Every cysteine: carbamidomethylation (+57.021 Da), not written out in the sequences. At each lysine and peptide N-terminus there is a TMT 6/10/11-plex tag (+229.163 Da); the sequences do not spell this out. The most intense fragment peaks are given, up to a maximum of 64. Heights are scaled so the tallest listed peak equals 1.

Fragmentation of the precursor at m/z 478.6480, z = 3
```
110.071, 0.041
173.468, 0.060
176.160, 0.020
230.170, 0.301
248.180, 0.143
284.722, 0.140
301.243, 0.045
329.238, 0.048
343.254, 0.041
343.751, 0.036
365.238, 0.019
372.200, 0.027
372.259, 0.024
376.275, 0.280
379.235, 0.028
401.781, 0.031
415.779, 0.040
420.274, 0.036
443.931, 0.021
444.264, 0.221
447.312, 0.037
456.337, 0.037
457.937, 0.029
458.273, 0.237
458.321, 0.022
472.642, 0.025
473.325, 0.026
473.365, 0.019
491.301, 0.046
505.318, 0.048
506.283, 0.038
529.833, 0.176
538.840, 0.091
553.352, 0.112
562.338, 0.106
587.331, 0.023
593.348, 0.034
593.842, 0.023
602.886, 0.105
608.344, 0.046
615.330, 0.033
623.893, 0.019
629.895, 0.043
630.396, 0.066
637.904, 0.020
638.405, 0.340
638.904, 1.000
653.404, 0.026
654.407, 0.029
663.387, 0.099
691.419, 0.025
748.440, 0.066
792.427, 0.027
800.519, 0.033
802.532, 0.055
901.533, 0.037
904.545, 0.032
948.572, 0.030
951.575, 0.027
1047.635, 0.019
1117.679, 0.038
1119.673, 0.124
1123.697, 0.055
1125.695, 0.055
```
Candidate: VKGSLDK
Estimated probability: 0.99
Modified residues: only the fixed ones | Theoretical neutral mass: 1432.9222 Da | Explained intensity: 24% | Bonds covered: 6 of 6 | Measured neutral mass: 1432.922 Da
Ions assigned:
376.275  y1
491.301  y2
691.419  y4
748.440  y5
553.352  y6^2
329.238  b1
343.751  b2^2
372.259  b3^2
415.779  b4^2
529.833  b6^2
301.243  a1
472.642  precursor-H2O^3
230.170  cleaved tag

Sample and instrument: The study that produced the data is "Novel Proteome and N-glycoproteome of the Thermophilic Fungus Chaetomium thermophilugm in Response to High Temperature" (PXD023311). organism=Thermochaetoides thermophila. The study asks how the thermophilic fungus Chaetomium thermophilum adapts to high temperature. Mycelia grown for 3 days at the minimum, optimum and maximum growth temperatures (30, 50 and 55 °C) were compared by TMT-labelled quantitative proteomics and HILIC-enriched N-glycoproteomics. Digested with trypsin. The fragmentation method was HCD, and the measurements were made on Q Exactive Plus.